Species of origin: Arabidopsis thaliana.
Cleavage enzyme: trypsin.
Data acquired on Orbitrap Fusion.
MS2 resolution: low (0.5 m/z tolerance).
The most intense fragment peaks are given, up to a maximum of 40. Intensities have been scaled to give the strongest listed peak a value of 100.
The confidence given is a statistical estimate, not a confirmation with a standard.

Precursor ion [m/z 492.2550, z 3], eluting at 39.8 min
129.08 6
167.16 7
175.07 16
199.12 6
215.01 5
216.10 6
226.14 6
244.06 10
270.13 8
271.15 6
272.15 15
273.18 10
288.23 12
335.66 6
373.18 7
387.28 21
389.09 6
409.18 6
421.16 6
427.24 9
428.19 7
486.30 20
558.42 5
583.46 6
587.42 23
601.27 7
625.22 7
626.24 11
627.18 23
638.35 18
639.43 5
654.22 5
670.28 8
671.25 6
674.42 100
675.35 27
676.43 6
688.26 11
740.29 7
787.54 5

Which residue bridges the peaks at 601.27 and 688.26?
A difference of 86.99 is observed; it matches serine (S), residue mass 87.03.

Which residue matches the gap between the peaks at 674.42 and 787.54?
Gap: 113.12 | Match: leucine or isoleucine (L/I) | Residue mass: 113.08

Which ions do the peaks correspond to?
- 674.42: y6
- 675.35: y6 isotope
- 587.42: y5
- 387.28: y3
- 486.30: y4
- 175.07: y1
- 288.23: y2
- 688.26: b7
- 244.06: b2
- 270.13: y2-H2O
- 670.28: b7-H2O
- 601.27: b6
- 373.18: b3
- 216.10: a2
- 226.14: b2-H2O
- 335.66: b7-H2O++
- 787.54: y7

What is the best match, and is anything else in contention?
NEEGGNSISTVVLR (high)